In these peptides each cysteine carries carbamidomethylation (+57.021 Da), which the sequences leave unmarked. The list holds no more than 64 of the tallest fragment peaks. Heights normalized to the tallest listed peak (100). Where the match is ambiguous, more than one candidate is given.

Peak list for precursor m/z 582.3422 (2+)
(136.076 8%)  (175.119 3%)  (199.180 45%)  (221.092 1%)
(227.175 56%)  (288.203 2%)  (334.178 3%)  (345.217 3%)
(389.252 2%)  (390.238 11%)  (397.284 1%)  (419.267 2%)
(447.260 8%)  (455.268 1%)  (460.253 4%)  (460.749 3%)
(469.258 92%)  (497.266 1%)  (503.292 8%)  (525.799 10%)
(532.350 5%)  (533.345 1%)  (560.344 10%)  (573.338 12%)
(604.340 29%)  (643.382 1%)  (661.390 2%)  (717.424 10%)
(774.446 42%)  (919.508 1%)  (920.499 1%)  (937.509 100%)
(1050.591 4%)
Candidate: LLYGLTNTLR
How sure: 99%
Calculated monoisotopic mass: 1162.6710 Da
Error: -1.0 ppm
Intensity explained: 98%
Bond coverage: 9 of 9
Precursor neutral mass: 1162.670 Da
Peaks accounted for:
(136.076 8%) [immonium Y]  (175.119 3%) [y1]  (199.180 45%) [a2]  (221.092 1%) [internal YG]
(227.175 56%) [b2]  (288.203 2%) [y2]  (334.178 3%) [internal LYG]  (345.217 3%) [n/a]
(389.252 2%) [y3]  (390.238 11%) [b3]  (397.284 1%) [n/a]  (419.267 2%) [a4]
(447.260 8%) [b4]  (455.268 1%) [n/a]  (460.253 4%) [y8-H2O 2+]  (460.749 3%) [y8-NH3 2+]
(469.258 92%) [y8 2+]  (497.266 1%) [n/a]  (503.292 8%) [y4]  (525.799 10%) [y9 2+]
(532.350 5%) [a5]  (533.345 1%) [n/a]  (560.344 10%) [b5]  (573.338 12%) [p-H2O 2+]
(604.340 29%) [y5]  (643.382 1%) [b6-H2O]  (661.390 2%) [b6]  (717.424 10%) [y6]
(774.446 42%) [y7]  (919.508 1%) [n/a]  (920.499 1%) [n/a]  (937.509 100%) [y8]
(1050.591 4%) [y9]

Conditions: Sample details: run type: standard. Spectra were acquired by HCD fragmentation. Origin: chemical peptide synthesis.